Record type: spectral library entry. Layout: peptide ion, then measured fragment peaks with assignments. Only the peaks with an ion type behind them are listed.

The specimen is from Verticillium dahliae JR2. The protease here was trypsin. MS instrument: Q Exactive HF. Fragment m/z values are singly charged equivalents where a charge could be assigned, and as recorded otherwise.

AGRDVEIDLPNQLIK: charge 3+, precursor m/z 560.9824
'129.102','18'(y1-H2O+)  '130.087','7'(y1-NH3+)  '147.113','10'(y1+)  '187.144','3'(y3++)  '201.124','9'(int(VE-CO))
'212.103','9'(int(PN))  '229.117','9'(int(VE))  '243.109','5'(int(NQ))  '260.197','5'(y2+)  '340.161','30'(int(PNQ))
'356.195','4'(int(NQL))  '373.281','4'(y3+)  '400.190','6'(b4+)  '453.245','30'(int(LPNQ))  '471.267','5'(a5+)
'499.264','10'(b5+)  '501.343','3'(y4+)  '566.331','11'(int(PNQLI))  '600.314','13'(a6+)  '615.382','11'(y5+)
'628.306','64'(b6+)  '712.436','100'(y6+)  '741.390','10'(b7+)  '825.522','8'(y7+)  '838.407','3'(b8-H2O+)
'856.416','96'(b8+)  '940.547','10'(y8+)  '969.500','9'(b9+)
Estimated probability: 0.99

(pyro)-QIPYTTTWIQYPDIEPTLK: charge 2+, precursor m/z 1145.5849
'159.092','4'(imm. W)  '185.092','10'(int(PD-CO))  '213.087','4'(int(PD))  '233.128','21'(int(PY-CO))  '260.197','8'(y2+)
'261.123','19'(int(PY))  '288.134','5'(int(TW))  '294.181','5'(a3+)  '322.176','15'(b3+)  '326.171','5'(int(PDI))
'344.160','30'(int(PYT-H2O))  '361.245','5'(y3+)  '362.171','39'(int(PYT))  '428.226','4'(int(WIQ))  '440.287','14'(y4-H2O+)
'455.213','14'(int(PDIE))  '457.244','7'(a4+)  '458.298','100'(y4+)  '463.219','4'(int(PYTT))  '485.240','10'(b4+)
'558.292','3'(a5+)  '564.266','4'(int(PYTTT))  '568.278','6'(b5-H2O+)  '569.333','16'(y5-H2O+)  '586.287','22'(b5+)
'669.324','26'(b6-H2O+)  '687.334','4'(b6+)  '700.426','21'(y6+)  '750.347','6'(int(PYTTTW))  '770.371','31'(b7-H2O+)
'894.487','4'(y8-H2O+)  '912.503','89'(y8+)  '956.451','41'(b8-H2O+)  '1075.566','47'(y9+)  '1185.616','5'(y10-H2O+)
'1186.601','29'(y10-NH3+)  '1203.624','24'(y10+)  '1316.707','40'(y11+)  '1378.672','3'(b11+)  '1502.783','21'(y12+)
'1603.848','6'(y13+)  '1704.869','6'(y14+)
Estimated probability: 0.99